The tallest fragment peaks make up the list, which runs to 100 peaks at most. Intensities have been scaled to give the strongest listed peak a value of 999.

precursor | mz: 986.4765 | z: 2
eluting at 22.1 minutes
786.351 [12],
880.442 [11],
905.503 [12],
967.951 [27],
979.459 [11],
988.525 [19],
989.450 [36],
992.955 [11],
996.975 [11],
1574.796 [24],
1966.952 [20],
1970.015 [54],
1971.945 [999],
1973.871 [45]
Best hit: HEMPPH[Carbamidomethyl]IYAITDTAYR - very low, 25%; alternatively HEMPPHIYAITD[Carbamidomethyl]TAYR - very low, 5%
The site of the modification is ambiguous.
Observed mass: 1970.938 Da
Assigned peaks under the best match: 786.351 (b6), 1574.796 (y13), 1971.945 (prec)

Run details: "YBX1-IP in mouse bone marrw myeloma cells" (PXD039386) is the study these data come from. Organism(s): Mus musculus. Sample conditions: material: bone marrow myeloma cells; treatment: immunoprecipitation with anti-YBX1 antibody; extract: YBX1 immunoprecipitate, in-gel trypsin digest. The protease used was trypsin. Instrument = Q Exactive HF; fragmentation = CID.